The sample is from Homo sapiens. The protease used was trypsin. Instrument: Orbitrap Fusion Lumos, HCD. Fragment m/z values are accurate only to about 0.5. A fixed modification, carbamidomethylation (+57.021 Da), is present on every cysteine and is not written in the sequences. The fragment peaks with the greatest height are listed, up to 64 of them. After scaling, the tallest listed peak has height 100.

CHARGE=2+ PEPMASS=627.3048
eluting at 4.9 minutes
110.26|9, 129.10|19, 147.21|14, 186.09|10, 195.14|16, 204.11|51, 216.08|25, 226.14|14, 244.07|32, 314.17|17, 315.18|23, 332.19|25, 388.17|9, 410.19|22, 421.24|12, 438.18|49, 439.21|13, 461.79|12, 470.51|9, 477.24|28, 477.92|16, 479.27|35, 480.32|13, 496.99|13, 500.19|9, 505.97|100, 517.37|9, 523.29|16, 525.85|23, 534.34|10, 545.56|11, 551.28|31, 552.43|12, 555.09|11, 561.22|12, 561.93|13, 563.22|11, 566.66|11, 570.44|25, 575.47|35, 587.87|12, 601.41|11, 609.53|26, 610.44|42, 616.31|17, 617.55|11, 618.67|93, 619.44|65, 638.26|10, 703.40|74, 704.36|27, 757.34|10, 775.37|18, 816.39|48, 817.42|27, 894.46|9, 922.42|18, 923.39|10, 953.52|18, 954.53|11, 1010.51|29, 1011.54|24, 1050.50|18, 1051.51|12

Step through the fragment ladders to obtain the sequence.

Converting the precursor at m/z 627.3048 (2+) to neutral mass gives 1252.595 Da.

Beginning at water plus a proton (19.018), read the y ions from the C-terminus:
y1 147.21: +128.19 = K/Q
y2 204.11: +56.90 = G
y3 332.19: +128.08 = K/Q
y4 479.27: +147.08 = F
y5 616.31: +137.04 = H
y6 703.40: +87.09 = S
y7 816.39: +112.99 = L/I
y8 953.52: +137.13 = H
y9 1010.51: +56.99 = G
What remains between the final y ion and the whole peptide (MH+)? 243.09 = a mass that would fit D + K/Q, or E + N, or G + W, or R + S

b ladder (N-terminus first), start = proton (1.007):
b2 244.07: +243.06 = a mass that would fit D + K/Q, or E + N, or G + W, or R + S
b4 438.18: +194.11 = a mass that would fit G + H, or P + P
b5 551.28: +113.10 = L/I
b6 638.26: +86.98 = S
b7 775.37: +137.11 = H
b8 922.42: +147.05 = F
b9 1050.50: +128.08 = K/Q
From the last b ion to the whole peptide (MH+ - H2O): 185.09 = a mass that would fit A + N, or G + K/Q

Combined: (243.06 Da)GHLSHF(K/Q)G(K/Q). These steps give only the mass of each gap. L stands for leucine or isoleucine, which have the same mass.

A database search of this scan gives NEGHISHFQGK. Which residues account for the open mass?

243.06 = NE (calculated 243.086)
Total: 1252.595 Da calculated, 1252.595 Da from the precursor.

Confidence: 99%
Assigned peaks:
129.10 y1-18
147.21 y1
186.09 y2-18
204.11 y2
216.08 a2
226.14 b2-18
244.07 b2
314.17 y3-18
315.18 y3-17
332.19 y3
410.19 a4
421.24 b4-17
438.18 b4
439.21 b4 isotope
477.24 y8^2
479.27 y4
480.32 y4 isotope
505.97 y9^2
523.29 a5
551.28 b5
552.43 b5 isotope
570.44 y10^2
616.31 y5
618.67 prec-18^2
638.26 b6
703.40 y6
704.36 y6 isotope
757.34 b7-18
775.37 b7
816.39 y7
817.42 y7 isotope
894.46 a8
922.42 b8
923.39 b8 isotope
953.52 y8
954.53 y8 isotope
1010.51 y9
1050.50 b9
1051.51 b9 isotope